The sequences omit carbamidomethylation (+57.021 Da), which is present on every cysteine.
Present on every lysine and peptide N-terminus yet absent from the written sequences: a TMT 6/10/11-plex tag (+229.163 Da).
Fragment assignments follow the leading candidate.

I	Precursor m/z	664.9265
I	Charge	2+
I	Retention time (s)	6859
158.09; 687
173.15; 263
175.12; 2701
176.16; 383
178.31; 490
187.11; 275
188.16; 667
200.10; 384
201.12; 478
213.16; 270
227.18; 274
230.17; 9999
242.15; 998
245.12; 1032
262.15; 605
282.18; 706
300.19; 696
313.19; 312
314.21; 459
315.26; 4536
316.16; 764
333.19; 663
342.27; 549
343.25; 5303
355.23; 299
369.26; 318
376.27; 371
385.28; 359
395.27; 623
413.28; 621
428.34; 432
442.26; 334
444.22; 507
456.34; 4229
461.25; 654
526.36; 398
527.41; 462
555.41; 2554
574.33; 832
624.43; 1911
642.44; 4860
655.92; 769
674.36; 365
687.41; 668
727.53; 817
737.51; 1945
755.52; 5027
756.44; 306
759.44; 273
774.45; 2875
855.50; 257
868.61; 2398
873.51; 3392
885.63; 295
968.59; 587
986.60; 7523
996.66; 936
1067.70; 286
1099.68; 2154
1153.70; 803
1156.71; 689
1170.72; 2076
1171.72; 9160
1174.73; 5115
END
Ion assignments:
tag ion	230.17
y9	986.60
b1	343.25
b5	755.52
b4	642.44
a1	315.26
b2	456.34
y8	873.51
y7	774.45
y1	175.12
b3	555.41
b6	868.61
b5-H2O	737.51
b4-H2O	624.43
y2-NH3	245.12
LQ internal	242.15
b7	996.66
y5	574.33
a5	727.53
p-H2O(2+)	655.92
y3-NH3	316.16
LVS-H2O internal	282.18
LVS internal	300.19
y1-NH3	158.09
y6	687.41
y3	333.19
y4	461.25
LVSL internal	413.28
y2	262.15
y9-H2O	968.59
y4-NH3	444.22
SL internal	201.12
a3	527.41
SLL internal	314.21
a2	428.34
QA internal	200.10
SLLQ internal	442.26
LQA internal	313.19
y7-H2O	756.44
LLQ internal	355.23
b8	1067.70
VS internal	187.11
LL internal	227.18
LV internal	213.16
y8-H2O	855.50
Possible identities:
1) ILVSLLQASR	almost certain, 99%
Modifications: only the fixed ones
Chemical formula: C57[13C]4H110N15[15N]O16
Mass error: -0.4 ppm
Explained intensity: 75%
Protein match: Annexin A13 (Anxa13, Q99JG3)
Species: Mus musculus
Residues whose order the peaks leave open: none

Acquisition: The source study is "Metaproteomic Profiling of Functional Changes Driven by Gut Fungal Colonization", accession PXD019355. Sample from Mus musculus. Recorded for this sample: material: jejunal tissue. Digestion enzyme: trypsin. Run on Orbitrap Fusion Lumos, fragmented with HCD.